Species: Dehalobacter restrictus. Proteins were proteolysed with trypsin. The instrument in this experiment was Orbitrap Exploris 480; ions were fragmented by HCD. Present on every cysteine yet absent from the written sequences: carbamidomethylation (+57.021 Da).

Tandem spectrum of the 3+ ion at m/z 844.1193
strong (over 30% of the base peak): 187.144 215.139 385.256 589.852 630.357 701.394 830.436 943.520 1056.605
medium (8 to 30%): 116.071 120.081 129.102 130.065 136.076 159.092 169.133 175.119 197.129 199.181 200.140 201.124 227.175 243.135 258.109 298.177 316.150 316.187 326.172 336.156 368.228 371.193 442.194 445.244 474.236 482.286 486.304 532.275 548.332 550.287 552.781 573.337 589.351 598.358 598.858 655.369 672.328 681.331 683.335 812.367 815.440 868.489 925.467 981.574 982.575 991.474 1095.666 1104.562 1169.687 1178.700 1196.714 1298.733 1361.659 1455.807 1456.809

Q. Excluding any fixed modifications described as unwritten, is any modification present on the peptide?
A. No modifications to list.

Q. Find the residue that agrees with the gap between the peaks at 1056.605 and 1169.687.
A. Gap 113.082: leucine or isoleucine (L/I), residue mass 113.084.

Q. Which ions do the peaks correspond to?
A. 175.119 is y1 +R, 385.256 is y3 +PL, 486.304 is y4 +T, 573.337 is y5 +S, 630.357 is y6 +G, 701.394 is y7 +A, 830.436 is y8 +E, 943.520 is y9 +I, 1056.605 is y10 +L, 1169.687 is y11 +L, 1298.733 is y12 +E, 215.139 is b2 +TI, 316.187 is b3 +T, 550.287 is b5 +FS, 991.474 is b10, 1104.562 is b11 +I, 1361.659 is b13 +QE, 368.228 is y3-NH3, 197.129 is b2-H2O, 298.177 is b3-H2O, 445.244 is b4-H2O, 532.275 is b5-H2O, 187.144 is a2, 199.181 is int(LL-CO), 227.175 is int(LL), 243.135 is int(EL), 258.109 is int(QE), 336.156 is int(TFS), 371.193 is int(IQE), 442.194 is int(PASAD), 120.081 is imm. F

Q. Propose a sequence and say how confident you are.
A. TITFSPASADIQELLIEAGSTPLR - 99%

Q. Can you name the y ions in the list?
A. y1, y3, y4, y5, y6, y7, y8, y9, y10, y11 and y12.

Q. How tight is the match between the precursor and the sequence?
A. Error in ppm: +1.4 (calculated m/z 844.1182).

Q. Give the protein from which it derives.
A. tRNA uridine 5-carboxymethylaminomethyl modification enzyme MnmG (mnmG, A0A857DPC1), residues 488 to 511.